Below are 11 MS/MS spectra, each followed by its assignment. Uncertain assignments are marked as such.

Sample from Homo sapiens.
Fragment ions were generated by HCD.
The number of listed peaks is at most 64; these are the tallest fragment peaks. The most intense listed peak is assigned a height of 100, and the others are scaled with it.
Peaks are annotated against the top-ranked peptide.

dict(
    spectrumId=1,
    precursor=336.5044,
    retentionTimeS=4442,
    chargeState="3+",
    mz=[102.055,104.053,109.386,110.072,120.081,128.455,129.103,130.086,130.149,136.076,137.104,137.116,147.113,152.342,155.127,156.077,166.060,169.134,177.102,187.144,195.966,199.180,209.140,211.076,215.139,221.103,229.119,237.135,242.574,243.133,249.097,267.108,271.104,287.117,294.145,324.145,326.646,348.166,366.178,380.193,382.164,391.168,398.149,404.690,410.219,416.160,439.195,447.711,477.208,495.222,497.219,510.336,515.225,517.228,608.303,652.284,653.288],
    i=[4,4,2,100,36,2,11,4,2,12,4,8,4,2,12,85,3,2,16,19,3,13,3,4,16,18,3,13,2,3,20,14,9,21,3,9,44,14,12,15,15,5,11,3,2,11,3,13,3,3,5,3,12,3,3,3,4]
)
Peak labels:
110.072: immonium H
156.077: y1+
326.646: y5++
287.117: y2+
249.097: EH-H2O internal
215.139: LE-CO internal
382.164: y6-H2O++
380.193: LEH internal
348.166: EHV-H2O internal
267.108: EH internal
237.135: HV internal
199.180: a2+
447.711: y7++
366.178: EHV internal
515.225: y4+
398.149: y3-H2O+
416.160: y3+
497.219: y4-H2O+
391.168: y6++
102.055: immonium E
104.053: immonium M
652.284: y5+
243.133: LE internal
495.222: EHVE internal
209.140: HV-CO internal
229.119: VE internal
Proposed sequence: LLEHVEMH
Probability correct: 99%
Molecular formula: C44H70N12O13S
Share of listed intensity explained: 69%

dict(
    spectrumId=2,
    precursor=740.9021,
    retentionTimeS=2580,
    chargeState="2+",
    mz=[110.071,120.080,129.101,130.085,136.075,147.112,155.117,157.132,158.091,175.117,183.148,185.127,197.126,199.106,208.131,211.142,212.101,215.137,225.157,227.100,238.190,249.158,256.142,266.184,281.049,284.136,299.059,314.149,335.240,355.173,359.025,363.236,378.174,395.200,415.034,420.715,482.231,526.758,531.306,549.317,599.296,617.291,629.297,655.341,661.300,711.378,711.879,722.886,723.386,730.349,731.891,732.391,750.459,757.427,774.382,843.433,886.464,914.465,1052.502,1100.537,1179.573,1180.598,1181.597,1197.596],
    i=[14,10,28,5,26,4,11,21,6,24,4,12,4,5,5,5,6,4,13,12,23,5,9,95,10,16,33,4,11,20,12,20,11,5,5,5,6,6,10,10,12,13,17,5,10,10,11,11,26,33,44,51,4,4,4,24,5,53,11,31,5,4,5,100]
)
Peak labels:
1197.596: y10+
266.184: b2-H2O+
914.465: y8+
732.391: p-H2O++ 13C
731.891: p-H2O++
730.349: y6+
1100.537: y9+
136.075: immonium Y
843.433: y7+
175.117: y1+
157.132: AL-CO internal
363.236: b3-H2O+
355.173: PWA internal
629.297: y5+
284.136: PW internal
599.296: y10++
185.127: AL internal
378.174: y3-NH3+
120.080: immonium F
549.317: b4-H2O+
256.142: PW-CO internal
482.231: y4+
158.091: y1-NH3+
395.200: y3+
1179.573: y10-H2O+
215.137: LT internal
197.126: LT-H2O internal
Proposed sequence: (+42.01)-LKPWALTFSYGR
Probability correct: 90%
Molecular formula: C72H105N17O17
Share of listed intensity explained: 65%

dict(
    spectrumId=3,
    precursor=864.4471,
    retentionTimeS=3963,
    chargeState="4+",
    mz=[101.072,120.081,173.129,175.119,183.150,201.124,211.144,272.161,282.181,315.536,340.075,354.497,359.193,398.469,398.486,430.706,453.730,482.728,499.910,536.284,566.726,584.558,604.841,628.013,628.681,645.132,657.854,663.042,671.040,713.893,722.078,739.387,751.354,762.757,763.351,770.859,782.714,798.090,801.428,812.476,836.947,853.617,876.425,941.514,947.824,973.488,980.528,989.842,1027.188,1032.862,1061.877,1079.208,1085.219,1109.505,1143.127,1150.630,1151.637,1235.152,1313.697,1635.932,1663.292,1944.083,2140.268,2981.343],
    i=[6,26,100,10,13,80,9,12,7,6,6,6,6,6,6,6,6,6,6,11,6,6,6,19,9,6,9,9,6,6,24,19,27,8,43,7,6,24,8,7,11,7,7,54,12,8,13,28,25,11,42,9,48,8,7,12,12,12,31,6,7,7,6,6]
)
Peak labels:
173.129: a2+
201.124: b2+
941.514: y17++
1085.219: y30+++
1313.697: y11+
989.842: y27+++
120.081: immonium F
739.387: y6+
628.013: y17+++
183.150: PL-CO internal
980.528: y8+
1151.637: y10+ 13C
272.161: b3+
1150.630: y10+
175.119: y1+
211.144: PL internal
282.181: PLA internal
359.193: b4+
101.072: immonium Q
713.893: y12++
Proposed sequence: SLASQGAFSHPDQVFPLASSLYGIQIADHQLR as its M+1 isotope
Probability correct: 80%
Runners-up: SLASQGAFSHPDQ(+0.98)VFPLASSLYGIQIADHQLR (10%)

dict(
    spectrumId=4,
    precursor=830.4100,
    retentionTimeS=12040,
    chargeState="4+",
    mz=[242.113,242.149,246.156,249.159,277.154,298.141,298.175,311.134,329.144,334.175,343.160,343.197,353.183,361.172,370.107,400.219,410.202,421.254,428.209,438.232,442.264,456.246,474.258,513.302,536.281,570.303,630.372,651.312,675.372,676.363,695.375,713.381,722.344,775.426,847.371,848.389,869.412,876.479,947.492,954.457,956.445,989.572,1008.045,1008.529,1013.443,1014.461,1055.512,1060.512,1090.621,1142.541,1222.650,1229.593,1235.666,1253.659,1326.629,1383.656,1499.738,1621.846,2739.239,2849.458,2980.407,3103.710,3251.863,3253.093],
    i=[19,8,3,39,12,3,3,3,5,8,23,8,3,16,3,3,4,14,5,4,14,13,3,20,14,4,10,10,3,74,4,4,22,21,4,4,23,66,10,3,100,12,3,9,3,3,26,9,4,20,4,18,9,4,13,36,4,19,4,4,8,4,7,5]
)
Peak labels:
956.445: y8+
1383.656: y13+
1055.512: y9+
869.412: y7+
722.344: y6+
1142.541: y10+
242.113: GPS internal
361.172: SSVS internal
536.281: y4+
421.254: y3+
1326.629: y12+
651.312: y5+
334.175: LYG internal
329.144: GPSS internal
Proposed sequence: SN(+0.98)STARNVTWKLGSRLYGPSSVSFADDFVR
Probability correct: 45%
Runners-up: SNSTARN(+0.98)VTWKLGSRLYGPSSVSFADDFVR (30%); SNSTARNVTWKLGSRLYGPSSVSFADDFVR as its M+1 isotope (10%)

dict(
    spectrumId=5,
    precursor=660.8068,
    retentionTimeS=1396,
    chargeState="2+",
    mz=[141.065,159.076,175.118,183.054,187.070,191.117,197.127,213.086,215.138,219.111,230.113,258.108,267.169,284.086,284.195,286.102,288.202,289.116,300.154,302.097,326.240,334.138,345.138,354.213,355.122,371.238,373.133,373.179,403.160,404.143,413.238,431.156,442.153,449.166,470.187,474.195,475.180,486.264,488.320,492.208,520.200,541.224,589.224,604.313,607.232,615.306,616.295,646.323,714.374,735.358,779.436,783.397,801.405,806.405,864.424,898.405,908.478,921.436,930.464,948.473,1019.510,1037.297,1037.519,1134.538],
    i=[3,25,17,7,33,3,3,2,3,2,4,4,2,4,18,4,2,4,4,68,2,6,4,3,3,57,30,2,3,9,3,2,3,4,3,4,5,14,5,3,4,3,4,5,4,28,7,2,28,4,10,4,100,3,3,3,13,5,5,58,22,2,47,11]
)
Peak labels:
801.405: y7+
302.097: b3+
948.473: y8+
371.238: y3+
187.070: b2+
373.133: b4+
615.306: y5+
714.374: y6+
159.076: a2+
1019.510: y9+
175.118: y1+
486.264: y4+
1134.538: y10+
334.138: DAF internal
930.464: y8-H2O+
520.200: b5+
284.086: b3-H2O+
345.138: a4+
607.232: b6+
589.224: b6-H2O+
258.108: ADA internal
783.397: y7-H2O+
492.208: a5+
354.213: y3-NH3+
355.122: b4-H2O+
191.117: AF-CO internal
197.127: PV internal
219.111: AF internal
213.086: DP internal
Proposed sequence: DADAFSVEDPVR
Probability correct: 99%
Molecular formula: C56H85N15O22
Share of listed intensity explained: 73%

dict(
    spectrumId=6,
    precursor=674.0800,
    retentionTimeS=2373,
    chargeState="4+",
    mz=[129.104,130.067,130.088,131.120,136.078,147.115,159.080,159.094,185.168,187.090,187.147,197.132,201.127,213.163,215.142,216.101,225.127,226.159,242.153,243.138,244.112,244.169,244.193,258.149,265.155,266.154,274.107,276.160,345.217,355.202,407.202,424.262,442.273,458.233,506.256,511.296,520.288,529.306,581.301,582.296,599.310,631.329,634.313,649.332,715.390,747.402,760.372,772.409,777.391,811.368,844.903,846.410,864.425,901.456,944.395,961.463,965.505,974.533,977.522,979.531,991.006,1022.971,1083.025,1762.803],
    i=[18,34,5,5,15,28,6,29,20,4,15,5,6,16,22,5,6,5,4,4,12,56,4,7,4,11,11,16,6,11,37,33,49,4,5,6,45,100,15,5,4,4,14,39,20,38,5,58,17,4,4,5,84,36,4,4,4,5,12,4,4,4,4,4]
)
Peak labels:
529.306: y5+
772.409: y7+
244.169: y2+
442.273: y4+
901.456: y8+
424.262: y4-H2O+
159.094: immonium W
147.115: y1+
215.142: IT internal
715.390: y6+
129.104: y1-H2O+
187.147: IT-CO internal
244.112: GW internal
511.296: y5-H2O+
201.127: a2+
345.217: y3+
226.159: y2-H2O+
130.088: y1-NH3+
197.132: IT-H2O internal
265.155: y5++
1083.025: b18++
Proposed sequence: (+42.01)-VSPSKSFWTRITC(+57.02)AEEGWSPTPK
Probability correct: 90%
Molecular formula: C121H181N31O37S
Share of listed intensity explained: 48%

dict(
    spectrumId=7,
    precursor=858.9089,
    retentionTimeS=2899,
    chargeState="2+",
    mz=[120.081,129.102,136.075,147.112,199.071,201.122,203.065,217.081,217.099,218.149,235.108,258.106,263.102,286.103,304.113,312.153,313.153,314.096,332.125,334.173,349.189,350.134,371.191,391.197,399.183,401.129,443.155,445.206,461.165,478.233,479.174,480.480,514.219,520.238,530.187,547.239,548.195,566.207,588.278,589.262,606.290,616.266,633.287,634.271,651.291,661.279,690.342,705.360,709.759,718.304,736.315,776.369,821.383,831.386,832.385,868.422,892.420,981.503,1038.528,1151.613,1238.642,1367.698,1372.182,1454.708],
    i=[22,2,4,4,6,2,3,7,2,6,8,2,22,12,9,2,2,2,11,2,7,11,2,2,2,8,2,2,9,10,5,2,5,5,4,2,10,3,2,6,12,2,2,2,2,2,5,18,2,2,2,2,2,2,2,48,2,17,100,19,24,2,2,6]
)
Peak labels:
1038.528: y9+
868.422: y7+
1238.642: y11+
120.081: immonium F
263.102: b2+
1151.613: y10+
705.360: y6+
981.503: y8+
606.290: y5+
286.103: SES-H2O internal
350.134: b3+
332.125: b3-H2O+
478.233: y4+
548.195: b5-H2O+
461.165: b4-H2O+
304.113: SES internal
235.108: a2+
349.189: y3+
217.081: SE internal
199.071: SE-H2O internal
218.149: y2+
589.262: y5-NH3+
1454.708: y13+
479.174: b4+
520.238: YVQE internal
147.112: y1+
136.075: immonium Y
203.065: DS internal
566.207: b5+
258.106: QE internal
201.122: y2-NH3+
129.102: y1-H2O+
718.304: b7-H2O+
736.315: b7+
661.279: b6-H2O+
334.173: GIY internal
1367.698: y12+
391.197: YVQ internal
588.278: y5-H2O+
832.385: b8-H2O+ 13C
776.369: y14-H2O++
831.386: b8-H2O+
Proposed sequence: FDSESIGIYVQEMAK
Probability correct: 99%
Molecular formula: C76H117N17O26S
Share of listed intensity explained: 89%

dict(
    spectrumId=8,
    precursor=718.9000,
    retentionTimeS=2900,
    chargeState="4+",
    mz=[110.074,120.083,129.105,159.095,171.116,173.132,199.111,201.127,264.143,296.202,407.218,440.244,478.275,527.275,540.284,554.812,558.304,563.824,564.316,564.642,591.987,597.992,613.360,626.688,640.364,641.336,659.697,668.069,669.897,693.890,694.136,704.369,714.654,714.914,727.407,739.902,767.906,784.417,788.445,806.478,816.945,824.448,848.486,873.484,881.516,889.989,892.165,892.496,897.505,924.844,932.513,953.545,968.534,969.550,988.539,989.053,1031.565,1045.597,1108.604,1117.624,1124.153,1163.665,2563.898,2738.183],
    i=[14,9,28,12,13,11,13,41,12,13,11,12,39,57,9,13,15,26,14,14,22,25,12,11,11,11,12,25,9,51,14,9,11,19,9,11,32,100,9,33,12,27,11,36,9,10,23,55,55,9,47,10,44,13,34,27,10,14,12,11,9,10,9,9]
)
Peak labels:
784.417: y8+
527.275: y5+
897.505: y9+
968.534: y10+
201.127: a2+
988.539: b19++
767.906: y16++
824.448: y17++
563.824: b10++
597.992: b17+++
110.074: immonium H
1108.604: y22++
613.360: b11++
440.244: y4+
264.143: y5++
714.654: p-NH3++++
640.364: y6+
669.897: b12++
Proposed sequence: EVKKN(+0.98)GRISLVLGGDHSLAIGSISGHAR
Probability correct: 85%
Runners-up: EVKKNGRISLVLGGDHSLAIGSISGHAR as its M+1 isotope (5%)
Molecular formula: C123H210N40O39
Share of listed intensity explained: 41%

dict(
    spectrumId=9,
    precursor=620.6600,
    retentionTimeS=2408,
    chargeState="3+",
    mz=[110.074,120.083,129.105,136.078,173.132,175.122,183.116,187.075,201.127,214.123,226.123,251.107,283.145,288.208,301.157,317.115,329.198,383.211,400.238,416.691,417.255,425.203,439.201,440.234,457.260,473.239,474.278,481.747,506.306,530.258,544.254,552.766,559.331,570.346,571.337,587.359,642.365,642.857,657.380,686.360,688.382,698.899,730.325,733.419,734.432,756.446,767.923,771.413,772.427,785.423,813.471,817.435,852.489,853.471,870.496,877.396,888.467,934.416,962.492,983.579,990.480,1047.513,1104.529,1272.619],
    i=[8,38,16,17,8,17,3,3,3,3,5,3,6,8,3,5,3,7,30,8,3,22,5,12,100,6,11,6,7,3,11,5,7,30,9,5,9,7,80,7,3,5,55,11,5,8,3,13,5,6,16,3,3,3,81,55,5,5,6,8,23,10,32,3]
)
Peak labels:
457.260: y5+
870.496: y10+
657.380: y7+
877.396: b8+
120.083: immonium F
1104.529: b11+
570.346: y6+
400.238: y4+
990.480: b9+
175.122: y1+
813.471: y9+
440.234: y5-NH3+
544.254: b11-NH3++
1047.513: b10+
983.579: y11+
756.446: y8+
383.211: y4-NH3+
283.145: GPGA internal
226.123: PGA internal
439.201: b8++
552.766: b11++
317.115: SND internal
329.198: y7++
201.127: a2+
852.489: y10-H2O+
853.471: y10-NH3+
214.123: GGV internal
1272.619: b13-H2O+
301.157: GGVS internal
Proposed sequence: DIGKSNDFIGGVSLGPGAR
Probability correct: 99%
Molecular formula: C80H130N24O27
Share of listed intensity explained: 67%

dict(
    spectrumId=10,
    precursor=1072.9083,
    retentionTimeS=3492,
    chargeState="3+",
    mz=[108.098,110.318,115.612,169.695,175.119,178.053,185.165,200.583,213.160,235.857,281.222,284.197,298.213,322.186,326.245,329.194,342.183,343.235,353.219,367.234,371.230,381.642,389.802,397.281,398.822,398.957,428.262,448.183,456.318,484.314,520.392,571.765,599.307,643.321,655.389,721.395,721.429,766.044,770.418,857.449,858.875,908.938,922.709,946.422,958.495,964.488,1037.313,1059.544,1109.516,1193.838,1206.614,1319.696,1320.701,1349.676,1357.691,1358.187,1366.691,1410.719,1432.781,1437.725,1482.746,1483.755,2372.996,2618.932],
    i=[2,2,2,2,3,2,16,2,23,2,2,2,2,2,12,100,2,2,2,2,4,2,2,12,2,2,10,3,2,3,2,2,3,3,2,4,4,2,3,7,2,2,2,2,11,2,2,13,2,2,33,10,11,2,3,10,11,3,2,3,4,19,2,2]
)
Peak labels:
329.194: y3+
1206.614: y11+
213.160: VI internal
185.165: VI-CO internal
1059.544: y10+
326.245: VIL internal
397.281: VILA internal
958.495: y9+
1320.701: y12+ 13C
428.262: y4+
1319.696: y12+
857.449: y8+
371.230: KQ(+0.98)L internal
175.119: y1+
770.418: y7+
484.314: KQ(+0.98)LI internal
655.389: y6+
1432.781: y13+
298.213: ILA internal
367.234: LVPG internal
Proposed sequence: GAGTGKVILASPETSSAKQ(+0.98)LIFTTSDNLVPGR
Probability correct: 60%
Runners-up: GAGTGKVILASPETSSAKQLIFTTSDNLVPGR as its M+1 isotope (30%)

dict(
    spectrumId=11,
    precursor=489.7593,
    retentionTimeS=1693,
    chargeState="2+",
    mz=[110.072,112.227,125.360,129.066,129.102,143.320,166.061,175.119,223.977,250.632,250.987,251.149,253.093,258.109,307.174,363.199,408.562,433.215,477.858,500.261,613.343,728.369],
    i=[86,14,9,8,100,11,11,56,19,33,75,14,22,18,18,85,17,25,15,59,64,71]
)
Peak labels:
110.072: immonium H
363.199: y3+
728.369: y6+
613.343: y5+
500.261: y4+
175.119: y1+
250.632: y4++
433.215: y7++
253.093: HD internal
307.174: y5++
251.149: b2+
Proposed sequence: LHDIHSTR
Probability correct: 99%
Molecular formula: C41H67N15O13
Share of listed intensity explained: 64%